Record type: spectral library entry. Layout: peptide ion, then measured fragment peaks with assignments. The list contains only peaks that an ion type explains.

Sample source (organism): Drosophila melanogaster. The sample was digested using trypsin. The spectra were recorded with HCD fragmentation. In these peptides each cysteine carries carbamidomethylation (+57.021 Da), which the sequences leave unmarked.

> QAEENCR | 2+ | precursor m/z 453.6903
102.056;41 immonium E
112.088;14 immonium R-NH3
172.109;21 a2
175.120;92 y1
182.093;32 b2-H2O
183.077;28 b2-NH3
200.103;18 b2
312.121;18 b3-NH3
335.151;22 y2
444.687;54 parent-H2O++
449.194;95 y3
560.229;16 y4-H2O
578.238;76 y4
689.274;38 y5-H2O
707.282;100 y5
778.318;34 y6
Chance of being right: 90%

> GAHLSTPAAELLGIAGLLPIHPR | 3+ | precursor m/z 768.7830
102.056;9 immonium E
110.072;18 immonium H
143.118;14 LG-CO internal
169.098;7 PA internal
171.114;15 LG internal
175.120;11 y1
185.130;5 IA internal
199.182;7 LL-CO internal
201.088;4 AE internal
201.124;6 LS internal
227.177;8 LL internal
240.135;5 PAA internal
242.151;10 GIA internal
248.115;5 b3-H2O
266.126;20 b3
272.173;24 y2
284.198;4 LLG internal
310.189;9 y5++
351.216;4 a4
369.179;6 PAAE internal
379.211;8 b4
409.232;10 y3
468.236;21 b10++
482.264;6 PAAEL internal
522.318;4 y4
524.779;10 b11++
549.280;10 b6-H2O
567.292;12 b6
600.825;5 b13-H2O++
602.346;7 y5-NH3
609.830;10 b13++
619.371;82 y5
732.455;32 y6
735.381;7 b8
806.418;12 b9
845.539;15 y7
885.543;5 y8-NH3
902.562;100 y8
935.461;58 b10
973.600;79 y9
1048.548;24 b11
1086.683;14 y10
1143.707;53 y11
1161.631;6 b12
1218.651;26 b13
1256.786;10 y12
Chance of being right: 99%